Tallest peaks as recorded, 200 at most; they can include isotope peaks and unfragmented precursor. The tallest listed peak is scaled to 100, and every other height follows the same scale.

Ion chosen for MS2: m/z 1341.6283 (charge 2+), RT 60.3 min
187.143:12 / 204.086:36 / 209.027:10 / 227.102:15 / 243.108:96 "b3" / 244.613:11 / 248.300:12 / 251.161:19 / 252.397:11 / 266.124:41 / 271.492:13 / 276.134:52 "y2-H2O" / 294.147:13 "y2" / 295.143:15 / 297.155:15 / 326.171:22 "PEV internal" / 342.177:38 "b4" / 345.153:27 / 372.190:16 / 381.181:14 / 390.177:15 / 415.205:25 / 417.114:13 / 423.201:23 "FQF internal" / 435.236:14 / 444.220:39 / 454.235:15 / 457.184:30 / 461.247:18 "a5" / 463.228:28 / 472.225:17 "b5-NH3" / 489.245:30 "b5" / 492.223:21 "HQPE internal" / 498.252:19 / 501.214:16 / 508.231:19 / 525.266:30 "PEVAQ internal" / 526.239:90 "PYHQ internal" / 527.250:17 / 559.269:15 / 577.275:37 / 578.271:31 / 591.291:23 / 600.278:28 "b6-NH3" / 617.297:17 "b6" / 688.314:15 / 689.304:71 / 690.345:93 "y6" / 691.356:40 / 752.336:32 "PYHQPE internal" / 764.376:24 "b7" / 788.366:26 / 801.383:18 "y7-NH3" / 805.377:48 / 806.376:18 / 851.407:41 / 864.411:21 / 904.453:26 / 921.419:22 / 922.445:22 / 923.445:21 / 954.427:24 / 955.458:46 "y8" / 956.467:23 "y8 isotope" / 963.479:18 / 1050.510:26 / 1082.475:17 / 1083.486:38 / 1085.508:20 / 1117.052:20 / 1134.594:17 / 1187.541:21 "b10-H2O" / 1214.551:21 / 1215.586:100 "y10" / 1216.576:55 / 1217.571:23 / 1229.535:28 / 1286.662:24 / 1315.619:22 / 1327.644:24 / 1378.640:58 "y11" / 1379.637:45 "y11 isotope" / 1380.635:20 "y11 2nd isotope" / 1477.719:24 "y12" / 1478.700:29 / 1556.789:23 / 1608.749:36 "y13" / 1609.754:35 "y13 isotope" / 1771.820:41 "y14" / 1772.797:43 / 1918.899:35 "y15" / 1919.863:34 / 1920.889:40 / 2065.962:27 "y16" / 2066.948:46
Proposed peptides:
1) GGQVFQFFYMVYPYHQPEVAQF | secure, 99%
Mass error: +0.3 ppm; Share of listed intensity explained: 43%; Measured neutral mass: 2681.242 Da; Specificity: one end was not made by the enzyme; Residues whose order the peaks leave open: G1-Q3, P13-Y14, H15-Q16, P17-A20, Q21-F22

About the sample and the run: The sample derives from Drosophila melanogaster. Sample conditions: material: larval hemolymph; genotype: fat body Mgat2-V5-TurboID (Golgi-targeted); treatment: wing disc ablation. Proteins were digested with trypsin. The mass spectrometer used was Q Exactive, with HCD as the fragmentation method.